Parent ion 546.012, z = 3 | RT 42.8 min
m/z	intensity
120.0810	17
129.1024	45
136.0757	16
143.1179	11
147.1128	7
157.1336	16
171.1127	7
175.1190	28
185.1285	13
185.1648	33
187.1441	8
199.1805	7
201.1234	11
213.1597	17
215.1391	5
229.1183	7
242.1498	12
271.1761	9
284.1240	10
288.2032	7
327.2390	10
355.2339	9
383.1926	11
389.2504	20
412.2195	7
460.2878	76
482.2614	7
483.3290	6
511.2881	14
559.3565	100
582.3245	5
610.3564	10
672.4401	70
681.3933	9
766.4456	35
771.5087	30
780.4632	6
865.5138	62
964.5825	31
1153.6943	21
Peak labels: {"b9": 865.5138, "b8": 766.4456, "y7": 771.5087, "y1": 175.1190, "y11": 1153.6943, "a2": 157.1336, "b2": 185.1285, "b3": 242.1498, "int(PDAV)": 383.1926, "a4": 327.2390, "int(PDA)": 284.1240, "b4": 355.2339, "int(KPDA)": 412.2195, "b5": 483.3290}
Best candidate: LAGLKPDAVIIVATVR (high, 85%)
Molecular formula: C75H134N20O20
Bonds covered: 7 of 15
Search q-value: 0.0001
Protein match: Formate--tetrahydrofolate ligase (fhs2, F4LTH5)
Position in protein: 318-333
Neutral mass: 1635.014 Da
Stretches of unproven order: L1-A2, P6-A8, I10-V15

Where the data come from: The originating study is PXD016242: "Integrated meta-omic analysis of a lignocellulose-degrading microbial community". Recorded for this sample: organism: SEM1b microbial consortium (Ruminiclostridium thermocellum, Coprothermobacter proteolyticus, Methanothermobacter thermautotrophicus and others); material: cells from culture; medium: spruce cellulose medium; time: 23 h. The proteins underwent trypsin digestion. The spectra come from Q Exactive, and fragmentation was by HCD.